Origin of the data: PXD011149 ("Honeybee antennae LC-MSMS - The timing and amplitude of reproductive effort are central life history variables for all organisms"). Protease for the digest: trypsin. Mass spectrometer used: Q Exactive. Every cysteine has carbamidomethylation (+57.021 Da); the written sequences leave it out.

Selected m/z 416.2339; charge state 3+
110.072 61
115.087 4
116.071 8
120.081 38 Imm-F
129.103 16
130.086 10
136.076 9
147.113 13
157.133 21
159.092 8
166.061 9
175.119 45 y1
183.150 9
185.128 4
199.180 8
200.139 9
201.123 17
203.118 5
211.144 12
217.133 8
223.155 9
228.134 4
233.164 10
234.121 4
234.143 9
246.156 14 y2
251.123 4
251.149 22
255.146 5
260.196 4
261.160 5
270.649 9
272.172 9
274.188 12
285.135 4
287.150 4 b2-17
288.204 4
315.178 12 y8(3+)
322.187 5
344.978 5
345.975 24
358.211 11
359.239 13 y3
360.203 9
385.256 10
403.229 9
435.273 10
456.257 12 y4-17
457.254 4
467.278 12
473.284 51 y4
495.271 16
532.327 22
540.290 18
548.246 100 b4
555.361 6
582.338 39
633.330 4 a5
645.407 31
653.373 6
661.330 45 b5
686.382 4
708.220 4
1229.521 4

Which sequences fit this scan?
FREDLLNIAR (prob. 99%)